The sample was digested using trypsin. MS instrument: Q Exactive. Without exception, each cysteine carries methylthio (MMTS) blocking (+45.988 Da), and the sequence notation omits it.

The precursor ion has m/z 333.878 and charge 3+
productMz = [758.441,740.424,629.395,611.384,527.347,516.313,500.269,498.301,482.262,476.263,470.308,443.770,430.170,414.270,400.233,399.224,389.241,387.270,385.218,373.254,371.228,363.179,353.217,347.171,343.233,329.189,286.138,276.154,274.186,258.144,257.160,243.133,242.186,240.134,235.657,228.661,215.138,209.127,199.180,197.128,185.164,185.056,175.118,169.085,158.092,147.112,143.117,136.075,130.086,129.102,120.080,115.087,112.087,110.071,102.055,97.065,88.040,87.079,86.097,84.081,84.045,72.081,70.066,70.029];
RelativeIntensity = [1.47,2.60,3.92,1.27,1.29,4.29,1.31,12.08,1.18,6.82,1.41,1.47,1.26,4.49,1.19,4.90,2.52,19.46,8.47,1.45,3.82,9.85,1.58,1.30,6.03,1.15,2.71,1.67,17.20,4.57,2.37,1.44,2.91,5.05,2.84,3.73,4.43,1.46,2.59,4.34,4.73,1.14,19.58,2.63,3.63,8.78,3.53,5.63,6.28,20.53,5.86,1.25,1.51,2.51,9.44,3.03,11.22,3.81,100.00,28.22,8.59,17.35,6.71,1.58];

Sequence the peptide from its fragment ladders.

From precursor m/z 333.878 and charge 3+, the neutral mass comes to 998.612 Da.

y ions, from the C-terminus, starting at water plus a proton (19.018):
y1 175.118: +156.100 = R
y2 274.186: +99.068 = V
y3 387.270: +113.084 = L/I
y4 516.313: +129.043 = E
y5 629.395: +113.082 = L/I
y6 758.441: +129.046 = E
Delta (MH+ - last y): 241.18 = a mass that would fit K + L/I

b ions, from the N-terminus, starting at a proton (1.007):
b2 242.186: +241.179 = a mass that would fit K + L/I
b3 371.228: +129.042 = E

Reading, N- to C-terminus: {241.179}ELELVR (unresolved stretches are given as masses). I and L are not distinguished.

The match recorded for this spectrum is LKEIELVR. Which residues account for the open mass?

LK weighs 241.179, for the gap of 241.179.
Total: 998.612 Da calculated, 998.612 Da from the precursor.

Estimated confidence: 0.99
Labelled peaks:
- imm L/I, 86.097
- imm K-NH3, 84.081
- y1, 175.118
- y3, 387.270
- imm V, 72.081
- y2, 274.186
- y4-H2O, 498.301
- imm E, 102.055
- imm E-H2O, 84.045
- a3, 343.233
- int KE-H2O, 240.134
- int KE, 258.144
- int EI-CO, 215.138
- y4, 516.313
- y5, 629.395
- b3, 371.228
- y1-NH3, 158.092
- b2, 242.186
- y6-H2O, 740.424
- y2-NH3, 257.160
- b3-H2O, 353.217
- imm R-NH3, 112.087
- y7++, 443.770
- y6, 758.441
- int EI, 243.133
- int KEIE, 500.269
- y5-H2O, 611.384